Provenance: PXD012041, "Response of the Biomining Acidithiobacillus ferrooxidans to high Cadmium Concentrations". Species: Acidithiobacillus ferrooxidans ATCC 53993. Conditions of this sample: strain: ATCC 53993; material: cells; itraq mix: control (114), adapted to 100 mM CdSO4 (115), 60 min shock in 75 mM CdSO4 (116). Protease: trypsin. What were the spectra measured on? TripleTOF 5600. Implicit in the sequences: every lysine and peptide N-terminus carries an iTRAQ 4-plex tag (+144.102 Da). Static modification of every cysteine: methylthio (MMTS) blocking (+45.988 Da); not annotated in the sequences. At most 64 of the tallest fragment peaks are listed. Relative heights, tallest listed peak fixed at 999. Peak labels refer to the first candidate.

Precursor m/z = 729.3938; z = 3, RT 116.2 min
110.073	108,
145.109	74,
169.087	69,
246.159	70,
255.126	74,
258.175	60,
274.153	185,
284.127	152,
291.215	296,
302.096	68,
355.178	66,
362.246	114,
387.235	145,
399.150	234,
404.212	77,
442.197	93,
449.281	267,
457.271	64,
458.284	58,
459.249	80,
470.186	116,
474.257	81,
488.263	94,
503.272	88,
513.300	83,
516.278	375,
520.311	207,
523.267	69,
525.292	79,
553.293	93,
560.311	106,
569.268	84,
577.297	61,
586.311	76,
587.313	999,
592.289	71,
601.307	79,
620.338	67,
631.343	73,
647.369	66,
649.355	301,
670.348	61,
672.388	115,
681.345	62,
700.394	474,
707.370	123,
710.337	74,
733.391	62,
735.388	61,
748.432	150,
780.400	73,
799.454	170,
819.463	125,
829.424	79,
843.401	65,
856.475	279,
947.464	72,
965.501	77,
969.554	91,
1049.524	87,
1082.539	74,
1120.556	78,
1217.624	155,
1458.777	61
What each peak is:
291.215 → y(1)
362.246 → y(2)
449.281 → y(3)
520.311 → y(4)
649.355 → y(5)
748.432 → y(6)
819.463 → y(7)
1049.524 → y(9)
1120.556 → y(10)
1217.624 → y(11)
274.153 → b(1)
387.235 → b(2)
516.278 → b(3)
587.313 → b(4)
700.394 → b(5)
799.454 → b(6)
856.475 → b(7)
631.343 → y(5)-H2O
735.388 → y(14)-NH3 2+
246.159 → a(1)
302.096 → internal ADD
399.150 → internal PADD
470.186 → internal PADDA
145.109 → cleaved tag
Assignment: EIEAIVGLPADDAVEASAK
Posterior probability: 99%
Intensity explained: 62% | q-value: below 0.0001 | Protein: Elongation factor 4 (lepA, B5EQB5) | Residues: 149-167 | Taxon: Acidithiobacillus ferrooxidans | Neutral mass: 2185.160 Da | Order not fixed by the main ion series: none